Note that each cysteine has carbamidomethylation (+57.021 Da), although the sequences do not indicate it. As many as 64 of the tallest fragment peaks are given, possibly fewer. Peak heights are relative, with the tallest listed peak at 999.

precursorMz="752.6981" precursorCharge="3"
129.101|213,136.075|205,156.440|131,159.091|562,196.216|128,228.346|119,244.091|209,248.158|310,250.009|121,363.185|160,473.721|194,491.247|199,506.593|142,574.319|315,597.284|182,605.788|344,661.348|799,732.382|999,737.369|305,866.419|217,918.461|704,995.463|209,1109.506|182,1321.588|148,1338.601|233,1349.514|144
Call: KASSSIYEENTQWAGIQDTK 0.99
Formula: C97H150N26O36 | Calculated monoisotopic mass: 2255.0706 Da | Precursor error: +0.8 ppm | Backbone bonds with an ion: 12 of 19 | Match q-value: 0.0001 | Taxon: Caenorhabditis elegans
Peak labels:
m/z 129.10: y1-H2O
m/z 136.08: Imm-Y
m/z 159.09: Imm-W
m/z 244.09: internal-EN
m/z 248.16: y2
m/z 363.19: y3
m/z 491.25: y4
m/z 574.32: b6
m/z 605.79: b11++
m/z 661.35: y6
m/z 732.38: y7
m/z 737.37: b7
m/z 866.42: b8
m/z 918.46: y8
m/z 995.46: b9
m/z 1109.51: b10
m/z 1321.59: b12-NH3
m/z 1338.60: b12

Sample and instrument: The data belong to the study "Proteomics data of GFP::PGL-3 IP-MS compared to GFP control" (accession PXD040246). The sample under study is from Caenorhabditis elegans. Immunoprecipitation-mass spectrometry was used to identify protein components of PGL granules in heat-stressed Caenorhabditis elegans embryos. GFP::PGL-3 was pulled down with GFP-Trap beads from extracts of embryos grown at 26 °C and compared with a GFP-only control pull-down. Conditions of this sample: material: embryos; treatment: heat stress (26 °C); extract: GFP-Trap immunoprecipitation. Protein digestion was performed with trypsin. Instrument: Orbitrap Exploris 480, HCD.